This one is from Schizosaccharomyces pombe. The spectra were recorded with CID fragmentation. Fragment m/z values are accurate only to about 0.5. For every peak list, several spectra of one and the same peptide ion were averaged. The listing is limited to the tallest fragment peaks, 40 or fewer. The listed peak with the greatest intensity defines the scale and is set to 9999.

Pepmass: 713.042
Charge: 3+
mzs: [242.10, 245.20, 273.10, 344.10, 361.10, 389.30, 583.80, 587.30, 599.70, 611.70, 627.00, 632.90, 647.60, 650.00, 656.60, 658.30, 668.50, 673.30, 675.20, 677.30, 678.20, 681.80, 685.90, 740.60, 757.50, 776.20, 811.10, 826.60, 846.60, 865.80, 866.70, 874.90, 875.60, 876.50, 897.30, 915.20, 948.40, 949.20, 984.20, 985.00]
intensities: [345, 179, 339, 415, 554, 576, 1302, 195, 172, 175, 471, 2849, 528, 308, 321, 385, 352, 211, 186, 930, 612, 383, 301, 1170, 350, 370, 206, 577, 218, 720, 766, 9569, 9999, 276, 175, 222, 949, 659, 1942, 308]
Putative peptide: GIAFPTAVSPNDMAAHLSPLK (strong)
Mods: none
Molecular formula: C96H153N25O28S
Intensity explained: 52%
Order taken from the database: G1-I2, P5-T6, P10-K21
Fragment assignments:
647.60 → y12^2+
740.60 → y14^2+
776.20 → y15^2+
874.90 → y17^2+
583.80 → y17^3+
948.40 → y18^2+
632.90 → y18^3+
984.20 → y19^2+
389.30 → b4
587.30 → b6
658.30 → b7
757.50 → b8
677.30 → y6-NH3